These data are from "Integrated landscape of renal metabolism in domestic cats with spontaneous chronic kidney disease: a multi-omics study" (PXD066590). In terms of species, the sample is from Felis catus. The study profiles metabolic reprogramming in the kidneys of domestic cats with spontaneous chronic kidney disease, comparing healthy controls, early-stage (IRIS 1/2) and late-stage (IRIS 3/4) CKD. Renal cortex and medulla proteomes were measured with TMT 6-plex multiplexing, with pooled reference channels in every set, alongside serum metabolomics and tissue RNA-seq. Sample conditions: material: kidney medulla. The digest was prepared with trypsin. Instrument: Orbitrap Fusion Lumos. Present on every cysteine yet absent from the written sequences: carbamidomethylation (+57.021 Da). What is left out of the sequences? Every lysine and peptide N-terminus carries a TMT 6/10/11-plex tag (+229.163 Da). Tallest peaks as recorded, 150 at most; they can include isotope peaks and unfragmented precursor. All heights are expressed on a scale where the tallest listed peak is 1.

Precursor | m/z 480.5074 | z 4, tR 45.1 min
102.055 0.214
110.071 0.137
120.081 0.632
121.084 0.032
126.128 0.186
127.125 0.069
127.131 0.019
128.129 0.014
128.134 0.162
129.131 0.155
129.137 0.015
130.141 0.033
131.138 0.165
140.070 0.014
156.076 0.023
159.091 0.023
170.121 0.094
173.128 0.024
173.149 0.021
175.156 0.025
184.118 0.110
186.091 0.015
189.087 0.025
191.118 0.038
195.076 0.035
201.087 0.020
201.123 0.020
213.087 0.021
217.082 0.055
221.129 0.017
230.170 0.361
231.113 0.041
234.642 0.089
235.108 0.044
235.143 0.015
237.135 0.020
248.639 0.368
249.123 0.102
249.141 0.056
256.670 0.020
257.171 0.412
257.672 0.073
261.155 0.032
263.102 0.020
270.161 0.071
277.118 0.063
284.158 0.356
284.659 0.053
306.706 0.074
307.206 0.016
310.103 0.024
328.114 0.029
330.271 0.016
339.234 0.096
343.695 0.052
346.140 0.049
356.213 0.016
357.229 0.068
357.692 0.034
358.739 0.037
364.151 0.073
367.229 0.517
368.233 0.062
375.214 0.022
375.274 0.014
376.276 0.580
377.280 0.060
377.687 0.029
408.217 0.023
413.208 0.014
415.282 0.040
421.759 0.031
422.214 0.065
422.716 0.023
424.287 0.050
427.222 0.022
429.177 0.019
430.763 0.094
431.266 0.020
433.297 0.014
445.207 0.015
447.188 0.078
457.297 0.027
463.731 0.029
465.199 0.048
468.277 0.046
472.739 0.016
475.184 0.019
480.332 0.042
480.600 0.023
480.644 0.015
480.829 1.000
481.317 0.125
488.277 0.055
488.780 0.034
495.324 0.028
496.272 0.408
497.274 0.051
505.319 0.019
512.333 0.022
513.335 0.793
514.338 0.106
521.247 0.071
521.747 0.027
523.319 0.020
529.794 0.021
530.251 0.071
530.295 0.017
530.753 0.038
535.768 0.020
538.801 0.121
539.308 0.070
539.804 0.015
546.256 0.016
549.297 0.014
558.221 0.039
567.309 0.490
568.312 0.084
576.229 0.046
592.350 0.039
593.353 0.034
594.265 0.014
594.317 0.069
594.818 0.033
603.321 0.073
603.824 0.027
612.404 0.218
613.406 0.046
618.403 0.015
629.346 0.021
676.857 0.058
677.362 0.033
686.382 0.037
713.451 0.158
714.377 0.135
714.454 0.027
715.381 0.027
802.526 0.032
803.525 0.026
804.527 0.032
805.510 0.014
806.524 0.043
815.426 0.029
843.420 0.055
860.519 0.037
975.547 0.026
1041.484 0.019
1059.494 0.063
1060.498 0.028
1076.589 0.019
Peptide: HEAFETDFTVHK 0.99
Mods: only the fixed ones
Elemental formula: C82[13C]8H133N19[15N]2O25
Calculated monoisotopic mass: 1917.9991 Da
Error: +0.7 ppm
Backbone bonds with an ion: 11 of 11
Protein: Spectrin alpha, non-erythrocytic 1 (SPTAN1, A0ABI8AFI9)
Organism: Felis catus
Explained peaks:
  376.276 y1+
  513.335 y2+
  257.171 y2++
  612.404 y3+
  306.706 y3++
  713.451 y4+
  357.229 y4++
  860.519 y5+
  430.763 y5++
  975.547 y6+
  488.277 y6++
  1076.589 y7+
  538.801 y7++
  603.321 y8++
  676.857 y9++
  367.229 b1+
  184.118 b1++
  496.272 b2+
  248.639 b2++
  567.309 b3+
  284.158 b3++
  714.377 b4+
  357.692 b4++
  843.420 b5+
  422.214 b5++
  472.739 b6++
  1059.494 b7+
  530.251 b7++
  495.324 y2-H2O+
  421.759 y5-H2O++
  529.794 y7-H2O++
  594.317 y8-H2O++
  549.297 b3-H2O+
  413.208 b5-H2O++
  463.731 b6-H2O++
  1041.484 b7-H2O+
  521.247 b7-H2O++
  339.234 a1+
  468.277 a2+
  686.382 a4+
  815.426 a5+
  173.128 TV-CO internal
  189.087 TD-CO internal
  201.087 EA internal
  201.123 TV internal
  217.082 TD internal
  221.129 FT-CO internal
  231.113 FT-H2O internal
  235.108 DF-CO internal
  237.135 VH internal
  249.123 FT internal
  263.102 DF internal
  277.118 FE internal
  346.140 TDF-H2O internal
  364.151 TDF internal
  465.199 TDFT internal
  102.055 imm E
  110.071 imm H
  120.081 imm F
  230.170 intact tag
  126.128 tag reporter
  127.125 tag reporter
  127.131 tag reporter
  128.129 tag reporter
  128.134 tag reporter
  129.131 tag reporter
  129.137 tag reporter
  130.141 tag reporter
  131.138 tag reporter
  121.084 imm F M+1
  249.141 b2++ M+1
  257.672 y2++ M+1
  284.659 b3++ M+1
  307.206 y3++ M+1
  368.233 b1+ M+1
  377.280 y1+ M+1
  422.716 b5++ M+1
  431.266 y5++ M+1
  488.780 y6++ M+1
  497.274 b2+ M+1
  514.338 y2+ M+1
  521.747 b7-H2O++ M+1
  530.295 y7-H2O++ M+1
  530.753 b7++ M+1
  568.312 b3+ M+1
  594.818 y8-H2O++ M+1
  603.824 y8++ M+1
  613.406 y3+ M+1
  677.362 y9++ M+1
  714.454 y4+ M+1
  715.381 b4+ M+1
  1060.498 b7+ M+1